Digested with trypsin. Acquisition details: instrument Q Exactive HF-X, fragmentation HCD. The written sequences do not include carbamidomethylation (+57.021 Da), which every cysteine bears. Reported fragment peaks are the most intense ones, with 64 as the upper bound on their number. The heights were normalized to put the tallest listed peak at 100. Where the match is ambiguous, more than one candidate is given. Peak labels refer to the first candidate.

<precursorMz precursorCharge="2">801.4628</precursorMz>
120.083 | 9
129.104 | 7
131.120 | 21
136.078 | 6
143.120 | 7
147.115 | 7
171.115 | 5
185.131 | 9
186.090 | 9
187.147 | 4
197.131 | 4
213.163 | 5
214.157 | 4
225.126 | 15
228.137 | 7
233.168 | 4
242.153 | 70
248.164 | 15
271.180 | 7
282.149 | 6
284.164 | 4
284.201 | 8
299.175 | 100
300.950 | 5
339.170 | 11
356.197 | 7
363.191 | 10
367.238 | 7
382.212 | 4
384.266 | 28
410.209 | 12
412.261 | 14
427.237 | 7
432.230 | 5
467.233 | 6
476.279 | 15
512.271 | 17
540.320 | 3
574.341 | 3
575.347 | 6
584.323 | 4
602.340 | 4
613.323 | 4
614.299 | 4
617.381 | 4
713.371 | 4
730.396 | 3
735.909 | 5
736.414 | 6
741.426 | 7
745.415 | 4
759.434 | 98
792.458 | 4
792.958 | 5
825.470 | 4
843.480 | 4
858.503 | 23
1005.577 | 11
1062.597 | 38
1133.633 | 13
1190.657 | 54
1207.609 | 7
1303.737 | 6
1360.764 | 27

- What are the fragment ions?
  147.115 [y1] | 248.164 [y2] | 363.191 [y3] | 476.279 [y4] | 575.347 [y5] | 759.434 [y7] | 858.503 [y8] | 1005.577 [y9] | 1062.597 [y10] | 1133.633 [y11] | 1190.657 [y12] | 1303.737 [y13] | 1360.764 [y14] | 242.153 [b2] | 299.175 [b3] | 412.261 [b4] | 540.320 [b6] | 843.480 [b9] | 129.104 [y1-H2O] | 741.426 [y7-H2O] | 735.909 [y15-H2O++] | 225.126 [b2-NH3] | 282.149 [b3-NH3] | 825.470 [b9-H2O] | 214.157 [a2] | 271.180 [a3] | 384.266 [a4] | 792.458 [p-H2O++] | 143.120 [int(GI-CO)] | 171.115 [int(GI)] | 186.090 [int(QG)] | 197.131 [int(VP)] | 213.163 [int(VL)] | 228.137 [int(GIG)] | 284.164 [int(VPS)] | 356.197 [int(QGIG)] | 613.323 [int(PSVLDT)] | 120.083 [immonium F] | 736.414 [y15-H2O++ isotope] | 792.958 [p-H2O++ isotope]

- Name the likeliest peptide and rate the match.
  IQGIGAGFVPSVLDTK
Match confidence: confident

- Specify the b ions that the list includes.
  b2, b3, b4, b6 and b9.

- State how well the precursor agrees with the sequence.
  The deviation from the calculated m/z of 801.4485 is +17.8 ppm.

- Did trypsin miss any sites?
  Zero missed sites.

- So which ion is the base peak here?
  m/z 299.175 is identified as b3, representing the first 3 residues (IQG), charge 1+.